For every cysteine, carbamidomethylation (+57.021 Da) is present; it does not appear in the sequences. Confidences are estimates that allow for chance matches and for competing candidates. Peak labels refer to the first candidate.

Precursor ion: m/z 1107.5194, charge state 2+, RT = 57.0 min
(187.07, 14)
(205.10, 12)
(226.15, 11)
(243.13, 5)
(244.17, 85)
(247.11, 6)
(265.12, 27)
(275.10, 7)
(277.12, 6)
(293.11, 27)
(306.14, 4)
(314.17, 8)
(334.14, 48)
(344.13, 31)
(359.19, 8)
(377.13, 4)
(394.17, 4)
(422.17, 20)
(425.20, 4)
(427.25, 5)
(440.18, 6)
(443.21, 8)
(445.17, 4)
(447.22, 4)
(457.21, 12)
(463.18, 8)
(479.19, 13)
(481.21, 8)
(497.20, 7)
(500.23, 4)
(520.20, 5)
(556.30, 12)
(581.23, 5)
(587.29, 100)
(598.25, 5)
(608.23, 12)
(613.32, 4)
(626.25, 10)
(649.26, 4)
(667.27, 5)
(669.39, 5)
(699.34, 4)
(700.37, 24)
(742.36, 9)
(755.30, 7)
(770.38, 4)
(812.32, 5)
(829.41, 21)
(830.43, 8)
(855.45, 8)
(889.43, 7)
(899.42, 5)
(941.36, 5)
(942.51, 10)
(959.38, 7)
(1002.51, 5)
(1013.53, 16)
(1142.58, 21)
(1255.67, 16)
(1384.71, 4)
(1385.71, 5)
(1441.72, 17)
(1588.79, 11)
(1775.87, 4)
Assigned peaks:
244.17,y2 +PK
359.19,y3 +D
587.29,y5 +PM
700.37,y6 +L
829.41,y7 +E
1013.53,y9 +AI
1142.58,y10 +E
1255.67,y11 +I
1384.71,y12 +E
1441.72,y13 +G
1588.79,y14 +F
293.11,b2 +EY
440.18,b3 +F
497.20,b4 +G
626.25,b5 +E
959.38,b8 +FGE
226.15,y2-H2O
275.10,b2-H2O
422.17,b3-H2O
479.19,b4-H2O
608.23,b5-H2O
755.30,b6-H2O
812.32,b7-H2O
941.36,b8-H2O
265.12,a2
598.25,a5
187.07,int(GE)
205.10,int(FG)
243.13,int(EI)
277.12,int(EF)
314.17,int(IEA)
334.14,int(FGE)
344.13,int(PMD)
427.25,int(IEAI)
443.21,int(EIEA)
447.22,int(FGEI)
457.21,int(LPMD)
463.18,int(EFGE)
481.21,int(FGEF)
1385.71,y12 13C
Call: EYFGEFGEIEAIELPMDPK
Certainty: high, 99%
Alternatives: nothing close
Molecular formula: C102H148N20O33S | Calculated monoisotopic mass: 2213.0238 Da | Intensity explained: 83% | Backbone bonds with an ion: 14 of 18 | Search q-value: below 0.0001 | Taxon: Homo sapiens | Order not fixed by the main ion series: E1-Y2, A11-I12, P15-M16, P18-K19

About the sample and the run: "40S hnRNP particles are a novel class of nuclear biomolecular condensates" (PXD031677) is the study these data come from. The sample derives from Homo sapiens. Cleavage enzyme: trypsin.